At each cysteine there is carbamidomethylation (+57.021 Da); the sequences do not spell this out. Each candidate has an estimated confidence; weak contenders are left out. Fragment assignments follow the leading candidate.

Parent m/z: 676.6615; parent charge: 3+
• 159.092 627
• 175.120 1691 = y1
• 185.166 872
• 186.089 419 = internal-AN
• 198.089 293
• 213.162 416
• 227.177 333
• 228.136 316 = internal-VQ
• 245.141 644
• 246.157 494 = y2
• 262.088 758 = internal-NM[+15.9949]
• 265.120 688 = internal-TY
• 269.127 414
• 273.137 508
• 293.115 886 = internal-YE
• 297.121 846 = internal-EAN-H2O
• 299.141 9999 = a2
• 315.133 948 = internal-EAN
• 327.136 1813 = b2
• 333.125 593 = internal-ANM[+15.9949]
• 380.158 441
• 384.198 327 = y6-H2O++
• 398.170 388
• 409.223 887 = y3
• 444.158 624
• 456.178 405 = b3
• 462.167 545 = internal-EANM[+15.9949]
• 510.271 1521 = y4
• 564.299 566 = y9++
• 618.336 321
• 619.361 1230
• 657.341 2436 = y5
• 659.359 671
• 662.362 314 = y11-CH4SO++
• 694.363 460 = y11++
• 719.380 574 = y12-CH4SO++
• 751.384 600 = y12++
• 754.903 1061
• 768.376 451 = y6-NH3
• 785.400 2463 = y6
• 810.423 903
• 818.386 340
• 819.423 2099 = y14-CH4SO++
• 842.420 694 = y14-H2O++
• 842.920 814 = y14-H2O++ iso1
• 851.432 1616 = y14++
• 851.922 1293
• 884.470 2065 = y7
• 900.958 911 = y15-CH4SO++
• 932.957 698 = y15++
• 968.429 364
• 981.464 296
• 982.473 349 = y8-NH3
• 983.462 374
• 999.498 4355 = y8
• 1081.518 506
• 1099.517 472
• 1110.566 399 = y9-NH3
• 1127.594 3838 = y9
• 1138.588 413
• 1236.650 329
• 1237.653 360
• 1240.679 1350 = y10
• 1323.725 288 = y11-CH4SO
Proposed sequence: YYEANM[+15.9949]IKDVQFTYAR
How sure: high
Modifications: oxidation on M6; Calculated monoisotopic mass: 2026.9459 Da; Intensity explained: 78%; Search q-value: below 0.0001; Protein match: Vitellogenin (A0A8R2M827); Protein positions: 972-987; Taxon: Bombyx mori

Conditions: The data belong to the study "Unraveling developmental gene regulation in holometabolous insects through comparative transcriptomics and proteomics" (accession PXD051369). The sample was taken from Bombyx mori. Sample conditions: material: whole animal; time: egg, freshly laid (white); stage: egg. The digesting enzyme was trypsin. MS instrument: Orbitrap Exploris 480 | fragmentation: HCD.